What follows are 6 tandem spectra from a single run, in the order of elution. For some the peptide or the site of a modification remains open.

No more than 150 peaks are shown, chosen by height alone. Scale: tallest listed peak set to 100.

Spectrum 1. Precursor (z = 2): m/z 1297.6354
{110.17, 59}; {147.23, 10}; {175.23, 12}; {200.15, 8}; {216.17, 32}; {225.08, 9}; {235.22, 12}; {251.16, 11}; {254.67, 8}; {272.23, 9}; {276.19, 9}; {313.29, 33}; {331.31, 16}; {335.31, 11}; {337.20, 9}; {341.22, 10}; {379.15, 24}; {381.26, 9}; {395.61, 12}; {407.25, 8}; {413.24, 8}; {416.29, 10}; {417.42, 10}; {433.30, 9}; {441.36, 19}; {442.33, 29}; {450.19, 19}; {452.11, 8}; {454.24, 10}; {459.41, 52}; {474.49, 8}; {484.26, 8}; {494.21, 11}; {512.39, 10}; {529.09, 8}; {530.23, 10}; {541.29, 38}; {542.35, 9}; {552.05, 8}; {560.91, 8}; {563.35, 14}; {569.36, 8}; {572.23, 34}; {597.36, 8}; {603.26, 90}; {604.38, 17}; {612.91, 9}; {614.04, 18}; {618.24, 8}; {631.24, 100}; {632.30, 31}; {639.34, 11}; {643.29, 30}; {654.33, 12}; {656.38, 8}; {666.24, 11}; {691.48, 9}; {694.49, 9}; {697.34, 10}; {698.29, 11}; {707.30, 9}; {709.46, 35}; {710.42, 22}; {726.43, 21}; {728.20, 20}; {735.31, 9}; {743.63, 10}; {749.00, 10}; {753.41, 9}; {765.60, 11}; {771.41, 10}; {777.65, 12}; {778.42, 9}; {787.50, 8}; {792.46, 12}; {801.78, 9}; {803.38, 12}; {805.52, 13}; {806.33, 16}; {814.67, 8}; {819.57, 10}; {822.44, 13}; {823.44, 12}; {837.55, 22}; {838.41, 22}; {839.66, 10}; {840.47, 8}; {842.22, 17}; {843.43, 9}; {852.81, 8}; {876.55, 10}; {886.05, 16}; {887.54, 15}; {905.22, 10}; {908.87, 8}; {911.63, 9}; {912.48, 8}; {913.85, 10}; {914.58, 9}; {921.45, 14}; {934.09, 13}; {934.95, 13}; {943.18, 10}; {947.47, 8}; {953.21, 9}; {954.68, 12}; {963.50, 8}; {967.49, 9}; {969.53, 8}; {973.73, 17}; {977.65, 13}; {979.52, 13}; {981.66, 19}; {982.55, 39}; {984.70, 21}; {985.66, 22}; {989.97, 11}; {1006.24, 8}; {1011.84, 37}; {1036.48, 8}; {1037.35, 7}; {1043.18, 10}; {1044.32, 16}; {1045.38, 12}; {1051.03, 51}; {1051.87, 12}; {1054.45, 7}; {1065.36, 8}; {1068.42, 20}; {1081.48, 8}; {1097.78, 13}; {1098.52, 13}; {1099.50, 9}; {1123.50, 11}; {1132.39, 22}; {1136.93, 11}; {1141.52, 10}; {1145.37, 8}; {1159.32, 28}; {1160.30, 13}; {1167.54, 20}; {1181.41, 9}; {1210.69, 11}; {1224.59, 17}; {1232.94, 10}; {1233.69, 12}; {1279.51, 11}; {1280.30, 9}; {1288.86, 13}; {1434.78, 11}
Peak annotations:
m/z 147.23: y1
m/z 331.31: y3
m/z 459.41: y4
m/z 572.23: y5
m/z 709.46: y6
m/z 837.55: y7
m/z 984.70: y8
m/z 1097.78: y9
m/z 1210.69: y10
m/z 1434.78: y12
m/z 1051.03: y18 2+
m/z 216.17: b2
m/z 379.15: b3
m/z 494.21: b4
m/z 631.24: b5
m/z 313.29: y3-H2O
m/z 442.33: y4-NH3
m/z 691.48: y6-H2O
m/z 1141.52: b10-H2O
m/z 1279.51: b11-NH3
m/z 603.26: a5
m/z 110.17: immonium H
m/z 632.30: b5 isotope
Candidate sequences:
1. TNYDHPNAMDHSLLFQHLQALK via the M+1 peak (confidence 98%)
Bonds covered: 14 of 21

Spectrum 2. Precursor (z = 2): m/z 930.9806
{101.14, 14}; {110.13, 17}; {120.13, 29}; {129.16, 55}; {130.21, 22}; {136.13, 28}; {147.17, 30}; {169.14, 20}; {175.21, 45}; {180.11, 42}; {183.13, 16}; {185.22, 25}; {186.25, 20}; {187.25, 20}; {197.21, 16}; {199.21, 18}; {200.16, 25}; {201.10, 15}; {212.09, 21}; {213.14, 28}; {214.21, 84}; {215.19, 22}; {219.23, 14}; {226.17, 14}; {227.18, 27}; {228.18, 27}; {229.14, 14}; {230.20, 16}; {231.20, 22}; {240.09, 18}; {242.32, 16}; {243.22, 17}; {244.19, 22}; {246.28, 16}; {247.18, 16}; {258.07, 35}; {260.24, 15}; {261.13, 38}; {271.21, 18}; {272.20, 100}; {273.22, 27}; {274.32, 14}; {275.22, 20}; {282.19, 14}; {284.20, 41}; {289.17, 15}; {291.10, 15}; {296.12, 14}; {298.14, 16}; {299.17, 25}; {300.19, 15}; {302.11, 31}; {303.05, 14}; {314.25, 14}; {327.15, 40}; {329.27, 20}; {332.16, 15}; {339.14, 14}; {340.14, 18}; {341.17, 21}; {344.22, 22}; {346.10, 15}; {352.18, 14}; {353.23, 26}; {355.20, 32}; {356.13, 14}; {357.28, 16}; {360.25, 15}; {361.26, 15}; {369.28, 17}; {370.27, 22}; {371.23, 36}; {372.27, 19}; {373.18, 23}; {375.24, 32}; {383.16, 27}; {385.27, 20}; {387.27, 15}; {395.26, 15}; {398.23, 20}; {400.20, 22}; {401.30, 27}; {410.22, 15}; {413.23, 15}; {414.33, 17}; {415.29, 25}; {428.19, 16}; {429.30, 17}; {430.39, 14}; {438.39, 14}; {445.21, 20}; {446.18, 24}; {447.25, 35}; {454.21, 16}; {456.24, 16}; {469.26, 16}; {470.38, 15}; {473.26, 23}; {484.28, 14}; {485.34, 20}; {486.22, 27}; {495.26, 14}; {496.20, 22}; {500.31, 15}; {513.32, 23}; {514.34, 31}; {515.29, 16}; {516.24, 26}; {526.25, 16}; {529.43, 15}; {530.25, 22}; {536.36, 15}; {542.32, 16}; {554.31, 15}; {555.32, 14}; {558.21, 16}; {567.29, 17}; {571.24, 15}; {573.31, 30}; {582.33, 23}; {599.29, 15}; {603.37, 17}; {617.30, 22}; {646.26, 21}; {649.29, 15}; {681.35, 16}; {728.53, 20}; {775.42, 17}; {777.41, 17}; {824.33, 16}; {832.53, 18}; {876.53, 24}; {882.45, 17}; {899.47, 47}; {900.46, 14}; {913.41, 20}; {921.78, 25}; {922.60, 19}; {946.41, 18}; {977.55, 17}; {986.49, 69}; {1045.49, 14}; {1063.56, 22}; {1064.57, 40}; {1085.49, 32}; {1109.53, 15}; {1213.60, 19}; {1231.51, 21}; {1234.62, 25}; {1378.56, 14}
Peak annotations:
m/z 147.17: y1
m/z 260.24: y2
m/z 473.26: y4
m/z 530.25: y5
m/z 617.30: y6
m/z 876.53: y9
m/z 977.55: y10
m/z 1064.57: y11
m/z 1234.62: y13
m/z 302.11: b3
m/z 401.30: b4
m/z 514.34: b5
m/z 129.16: y1-H2O
m/z 169.14: b2-H2O
m/z 284.20: b3-H2O
m/z 383.16: b4-H2O
m/z 496.20: b5-H2O
m/z 373.18: a4
m/z 486.22: a5
Candidate sequences:
1. EGDVLLGISTSGN[Deamidated]SGNVIK (confidence 95%)
Bonds covered: 12 of 18

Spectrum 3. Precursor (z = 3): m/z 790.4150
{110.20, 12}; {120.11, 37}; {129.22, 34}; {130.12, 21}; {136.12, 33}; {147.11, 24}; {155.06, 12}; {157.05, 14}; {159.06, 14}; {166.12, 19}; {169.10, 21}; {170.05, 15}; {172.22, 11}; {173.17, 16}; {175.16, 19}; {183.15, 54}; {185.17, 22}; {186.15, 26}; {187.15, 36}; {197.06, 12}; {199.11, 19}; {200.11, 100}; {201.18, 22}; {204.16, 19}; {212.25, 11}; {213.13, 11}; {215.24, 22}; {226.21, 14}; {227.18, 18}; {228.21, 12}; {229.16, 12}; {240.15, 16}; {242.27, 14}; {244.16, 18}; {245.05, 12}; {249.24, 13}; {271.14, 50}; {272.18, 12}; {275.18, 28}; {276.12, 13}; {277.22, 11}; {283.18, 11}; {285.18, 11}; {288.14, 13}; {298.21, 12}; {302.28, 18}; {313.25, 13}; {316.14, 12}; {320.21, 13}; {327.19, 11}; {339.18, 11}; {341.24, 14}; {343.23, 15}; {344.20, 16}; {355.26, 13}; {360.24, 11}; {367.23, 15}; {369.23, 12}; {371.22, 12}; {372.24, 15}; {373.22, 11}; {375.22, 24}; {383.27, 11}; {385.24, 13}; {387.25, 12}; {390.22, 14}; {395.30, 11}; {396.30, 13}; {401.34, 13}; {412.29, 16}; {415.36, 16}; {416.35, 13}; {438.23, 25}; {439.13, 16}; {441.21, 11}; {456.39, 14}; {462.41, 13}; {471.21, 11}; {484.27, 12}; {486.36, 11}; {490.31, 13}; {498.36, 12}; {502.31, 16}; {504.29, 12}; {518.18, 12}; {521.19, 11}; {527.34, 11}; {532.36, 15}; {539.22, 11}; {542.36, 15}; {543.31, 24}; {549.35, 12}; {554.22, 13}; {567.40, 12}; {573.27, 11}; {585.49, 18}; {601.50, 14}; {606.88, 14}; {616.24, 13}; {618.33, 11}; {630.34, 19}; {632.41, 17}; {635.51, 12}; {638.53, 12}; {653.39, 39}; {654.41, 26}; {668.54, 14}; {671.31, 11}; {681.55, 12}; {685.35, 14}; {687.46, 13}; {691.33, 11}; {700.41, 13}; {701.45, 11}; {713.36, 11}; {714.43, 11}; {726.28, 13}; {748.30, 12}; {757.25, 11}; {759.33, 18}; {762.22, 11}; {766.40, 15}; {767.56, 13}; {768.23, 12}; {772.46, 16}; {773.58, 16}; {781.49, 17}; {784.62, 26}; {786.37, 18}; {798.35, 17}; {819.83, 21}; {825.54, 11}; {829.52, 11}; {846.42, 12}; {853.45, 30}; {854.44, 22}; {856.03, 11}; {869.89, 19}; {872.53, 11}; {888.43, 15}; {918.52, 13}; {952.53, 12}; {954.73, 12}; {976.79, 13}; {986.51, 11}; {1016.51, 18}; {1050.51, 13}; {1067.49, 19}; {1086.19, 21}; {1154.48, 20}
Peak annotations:
m/z 147.11: y1
m/z 204.16: y2
m/z 275.18: y3
m/z 438.23: y4
m/z 653.39: y6
m/z 766.40: y7
m/z 853.45: y8
m/z 952.53: y9
m/z 1067.49: y10
m/z 1154.48: y11
m/z 200.11: b2
m/z 271.14: b3
m/z 632.41: b6
m/z 186.15: y2-H2O
m/z 187.15: y2-NH3
m/z 183.15: b2-NH3
m/z 713.36: b7-H2O
m/z 120.11: immonium F
m/z 136.12: immonium Y
Candidate sequences:
1. AQAFTLVAK[Carbamidomethyl]DLSDVSLSQYAGK (confidence 70%)

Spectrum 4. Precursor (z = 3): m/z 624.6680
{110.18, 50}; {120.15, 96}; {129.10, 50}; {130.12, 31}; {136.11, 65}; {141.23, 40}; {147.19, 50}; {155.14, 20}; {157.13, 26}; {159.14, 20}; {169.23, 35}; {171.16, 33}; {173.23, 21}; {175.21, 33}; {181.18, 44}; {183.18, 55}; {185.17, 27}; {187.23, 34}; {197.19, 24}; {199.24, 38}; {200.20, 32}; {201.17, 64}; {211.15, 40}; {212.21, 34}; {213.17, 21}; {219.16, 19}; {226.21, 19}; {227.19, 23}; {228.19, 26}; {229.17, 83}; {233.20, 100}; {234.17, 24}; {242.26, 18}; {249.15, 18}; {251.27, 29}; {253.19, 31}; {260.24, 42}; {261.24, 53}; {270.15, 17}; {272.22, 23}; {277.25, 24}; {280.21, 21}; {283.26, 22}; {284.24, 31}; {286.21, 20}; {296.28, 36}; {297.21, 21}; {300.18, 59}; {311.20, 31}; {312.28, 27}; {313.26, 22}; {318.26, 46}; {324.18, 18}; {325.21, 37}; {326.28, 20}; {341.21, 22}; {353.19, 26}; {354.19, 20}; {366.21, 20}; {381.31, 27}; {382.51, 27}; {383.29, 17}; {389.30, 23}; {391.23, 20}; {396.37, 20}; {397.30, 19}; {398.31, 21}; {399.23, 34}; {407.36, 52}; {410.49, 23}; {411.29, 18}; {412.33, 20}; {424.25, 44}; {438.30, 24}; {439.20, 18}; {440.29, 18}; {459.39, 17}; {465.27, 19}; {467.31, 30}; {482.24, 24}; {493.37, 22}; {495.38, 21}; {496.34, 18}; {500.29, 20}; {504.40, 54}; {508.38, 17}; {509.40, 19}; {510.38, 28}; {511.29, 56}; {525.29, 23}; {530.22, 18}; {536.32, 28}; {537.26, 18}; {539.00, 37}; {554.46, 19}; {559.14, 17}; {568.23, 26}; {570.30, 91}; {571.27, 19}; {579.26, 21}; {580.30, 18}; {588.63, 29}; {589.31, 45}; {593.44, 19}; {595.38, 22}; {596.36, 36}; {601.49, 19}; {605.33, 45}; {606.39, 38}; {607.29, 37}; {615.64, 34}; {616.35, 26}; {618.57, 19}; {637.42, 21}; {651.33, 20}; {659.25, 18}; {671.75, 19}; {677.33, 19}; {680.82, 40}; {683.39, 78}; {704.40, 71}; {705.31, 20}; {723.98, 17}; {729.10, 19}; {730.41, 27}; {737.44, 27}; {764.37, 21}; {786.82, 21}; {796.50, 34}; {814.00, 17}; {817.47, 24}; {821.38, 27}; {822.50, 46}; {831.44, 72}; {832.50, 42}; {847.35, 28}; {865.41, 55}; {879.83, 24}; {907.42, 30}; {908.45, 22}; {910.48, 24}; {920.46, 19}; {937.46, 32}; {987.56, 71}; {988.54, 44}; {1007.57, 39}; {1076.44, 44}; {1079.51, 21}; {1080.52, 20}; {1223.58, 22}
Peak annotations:
m/z 147.19: y1
m/z 260.24: y2
m/z 407.36: y3
m/z 570.30: y4
m/z 683.39: y5
m/z 796.50: y6
m/z 1007.57: y8
m/z 504.40: y8 2+
m/z 680.82: y11 2+
m/z 737.44: y12 2+
m/z 822.50: y14 2+
m/z 229.17: b2
m/z 300.18: b3
m/z 399.23: b4
m/z 325.21: b6 2+
m/z 764.37: b7
m/z 865.41: b8
m/z 539.00: b10 2+
m/z 595.38: b11 2+
m/z 242.26: y2-H2O
m/z 389.30: y3-H2O
m/z 211.15: b2-H2O
m/z 201.17: a2
m/z 272.22: a3
m/z 110.18: immonium H
m/z 120.15: immonium F
m/z 136.11: immonium Y
m/z 571.27: y4 isotope
Candidate sequences:
1. [Acetyl]-ADAVLHDTPNILYFIK (confidence 55%)

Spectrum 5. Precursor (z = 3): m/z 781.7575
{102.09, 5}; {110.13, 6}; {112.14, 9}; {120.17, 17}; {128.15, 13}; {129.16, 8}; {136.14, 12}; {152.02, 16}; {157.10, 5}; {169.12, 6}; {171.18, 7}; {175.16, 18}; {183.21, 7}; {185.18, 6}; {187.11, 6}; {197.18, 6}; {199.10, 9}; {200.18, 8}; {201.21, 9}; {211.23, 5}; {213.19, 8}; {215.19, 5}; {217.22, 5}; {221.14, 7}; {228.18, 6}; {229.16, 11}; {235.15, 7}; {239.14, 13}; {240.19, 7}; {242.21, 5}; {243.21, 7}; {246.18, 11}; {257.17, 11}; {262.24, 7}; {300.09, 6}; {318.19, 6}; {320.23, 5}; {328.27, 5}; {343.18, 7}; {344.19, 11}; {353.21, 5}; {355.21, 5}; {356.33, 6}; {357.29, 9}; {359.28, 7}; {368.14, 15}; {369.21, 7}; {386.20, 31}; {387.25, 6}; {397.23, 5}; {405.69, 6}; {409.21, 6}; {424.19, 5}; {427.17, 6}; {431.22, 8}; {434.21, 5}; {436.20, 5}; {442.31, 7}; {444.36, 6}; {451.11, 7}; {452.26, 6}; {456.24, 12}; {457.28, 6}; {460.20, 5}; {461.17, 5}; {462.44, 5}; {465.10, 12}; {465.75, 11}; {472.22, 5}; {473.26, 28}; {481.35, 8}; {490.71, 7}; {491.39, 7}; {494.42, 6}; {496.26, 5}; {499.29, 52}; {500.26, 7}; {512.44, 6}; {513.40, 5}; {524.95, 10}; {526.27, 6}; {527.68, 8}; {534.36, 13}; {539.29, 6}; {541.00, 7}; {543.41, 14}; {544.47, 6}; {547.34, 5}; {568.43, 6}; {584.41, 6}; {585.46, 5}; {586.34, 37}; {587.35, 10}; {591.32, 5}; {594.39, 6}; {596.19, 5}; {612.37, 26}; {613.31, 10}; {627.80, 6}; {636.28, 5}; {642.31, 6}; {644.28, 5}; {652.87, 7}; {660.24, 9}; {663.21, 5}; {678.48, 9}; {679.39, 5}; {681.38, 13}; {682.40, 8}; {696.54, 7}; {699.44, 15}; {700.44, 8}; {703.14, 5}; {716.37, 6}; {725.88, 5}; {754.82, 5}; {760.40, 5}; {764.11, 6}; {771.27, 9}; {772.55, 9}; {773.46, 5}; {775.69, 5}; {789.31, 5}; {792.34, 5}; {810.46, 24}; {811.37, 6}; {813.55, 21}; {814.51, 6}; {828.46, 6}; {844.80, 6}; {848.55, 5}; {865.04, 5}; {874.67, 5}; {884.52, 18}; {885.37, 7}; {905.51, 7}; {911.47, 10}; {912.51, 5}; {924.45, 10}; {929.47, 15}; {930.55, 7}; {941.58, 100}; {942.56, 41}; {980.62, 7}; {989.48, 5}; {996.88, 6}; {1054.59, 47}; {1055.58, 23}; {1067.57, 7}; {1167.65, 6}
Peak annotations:
m/z 175.16: y1
m/z 246.18: y2
m/z 359.28: y3
m/z 473.26: y4
m/z 586.34: y5
m/z 813.55: y7
m/z 884.52: y8
m/z 941.58: y9
m/z 1054.59: y10
m/z 1167.65: y11
m/z 257.17: b2
m/z 386.20: b3
m/z 499.29: b4
m/z 612.37: b5
m/z 828.46: b7
m/z 929.47: b8
m/z 456.24: y4-NH3
m/z 239.14: b2-H2O
m/z 368.14: b3-H2O
m/z 481.35: b4-H2O
m/z 594.39: b5-H2O
m/z 810.46: b7-H2O
m/z 911.47: b8-H2O
m/z 128.15: a1
m/z 229.16: a2 or y2-NH3
m/z 681.38: b6-H2O or y6-H2O
m/z 699.44: y6 or b6
m/z 387.25: b3 isotope
m/z 500.26: b4 isotope
m/z 587.35: y5 isotope
m/z 613.31: b5 isotope
m/z 811.37: b7-H2O isotope
m/z 814.51: y7 isotope
m/z 885.37: y8 isotope
m/z 912.51: b8-H2O isotope
m/z 930.55: b8 isotope
m/z 942.56: y9 isotope
m/z 1055.58: y10 isotope
Candidate sequences:
1. [Acetyl]-LTEILSETC[Carbamidomethyl]SIIGANILNIAR (confidence 85%)
Bonds covered: 16 of 20

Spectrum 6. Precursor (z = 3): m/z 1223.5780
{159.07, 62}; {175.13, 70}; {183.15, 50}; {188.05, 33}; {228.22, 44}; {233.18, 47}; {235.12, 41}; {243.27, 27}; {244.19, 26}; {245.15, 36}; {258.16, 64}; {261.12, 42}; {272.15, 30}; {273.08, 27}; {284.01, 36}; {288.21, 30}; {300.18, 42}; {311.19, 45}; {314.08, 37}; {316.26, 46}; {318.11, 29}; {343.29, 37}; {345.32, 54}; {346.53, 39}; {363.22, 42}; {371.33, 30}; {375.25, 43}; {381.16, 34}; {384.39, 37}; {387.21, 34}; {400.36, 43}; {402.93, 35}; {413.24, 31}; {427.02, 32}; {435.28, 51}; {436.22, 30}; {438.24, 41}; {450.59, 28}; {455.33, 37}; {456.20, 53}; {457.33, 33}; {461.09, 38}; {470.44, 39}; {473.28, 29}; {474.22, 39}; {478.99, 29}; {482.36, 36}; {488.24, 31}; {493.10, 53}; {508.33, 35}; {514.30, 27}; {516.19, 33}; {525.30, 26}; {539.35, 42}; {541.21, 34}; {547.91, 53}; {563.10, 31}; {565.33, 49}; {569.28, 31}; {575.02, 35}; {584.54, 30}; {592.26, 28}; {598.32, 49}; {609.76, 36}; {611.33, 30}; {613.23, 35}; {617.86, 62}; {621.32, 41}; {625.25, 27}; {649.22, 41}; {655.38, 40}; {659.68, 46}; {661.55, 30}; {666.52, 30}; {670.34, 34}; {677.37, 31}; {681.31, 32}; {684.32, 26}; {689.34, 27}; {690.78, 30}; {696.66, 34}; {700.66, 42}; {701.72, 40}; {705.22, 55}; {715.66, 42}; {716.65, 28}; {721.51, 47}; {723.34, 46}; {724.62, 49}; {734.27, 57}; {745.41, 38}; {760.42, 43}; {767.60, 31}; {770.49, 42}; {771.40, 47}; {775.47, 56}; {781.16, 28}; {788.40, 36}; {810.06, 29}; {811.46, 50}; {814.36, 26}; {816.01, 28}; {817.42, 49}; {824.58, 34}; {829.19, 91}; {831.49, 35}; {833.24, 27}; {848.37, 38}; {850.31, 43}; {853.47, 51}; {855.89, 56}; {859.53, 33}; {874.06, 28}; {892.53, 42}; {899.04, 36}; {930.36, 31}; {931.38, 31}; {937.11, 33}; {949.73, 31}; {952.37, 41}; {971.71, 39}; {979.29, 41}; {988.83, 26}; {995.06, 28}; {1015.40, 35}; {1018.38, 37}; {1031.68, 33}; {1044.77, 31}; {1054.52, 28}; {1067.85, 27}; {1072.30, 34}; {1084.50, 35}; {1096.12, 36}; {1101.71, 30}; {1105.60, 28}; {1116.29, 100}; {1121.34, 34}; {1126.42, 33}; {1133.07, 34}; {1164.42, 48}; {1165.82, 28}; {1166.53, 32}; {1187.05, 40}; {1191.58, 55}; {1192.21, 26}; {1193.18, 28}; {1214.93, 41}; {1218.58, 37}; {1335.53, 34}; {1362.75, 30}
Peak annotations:
m/z 175.13: y1
m/z 272.15: y2
m/z 474.22: y4
m/z 621.32: y5
m/z 1192.21: y20 2+
m/z 228.22: b2
m/z 343.29: b3
m/z 456.20: b4
m/z 584.54: b5
m/z 159.07: immonium W
Candidate sequences:
1. VQDLQVVGTC[Carbamidomethyl]GKRN[Deamidated]TGTSVHFWPDESFFDSPR via the M+1 peak (confidence 20%)
2. VQDLQ[Deamidated]VVGTC[Carbamidomethyl]GKRNTGTSVHFWPDESFFDSPR via the M+1 peak (confidence 5%)

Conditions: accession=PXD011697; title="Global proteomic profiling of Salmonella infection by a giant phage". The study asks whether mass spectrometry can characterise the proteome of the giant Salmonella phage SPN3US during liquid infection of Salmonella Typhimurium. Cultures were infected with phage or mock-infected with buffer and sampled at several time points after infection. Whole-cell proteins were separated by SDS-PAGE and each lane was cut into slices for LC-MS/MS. The sample: organism: Salmonella enterica serovar Typhimurium; material: cells; medium: M9CA medium with glucose. Proteins were digested with trypsin. Instrument of acquisition: Orbitrap Fusion Lumos. Low-resolution MS/MS; allow 0.5 m/z on fragment masses.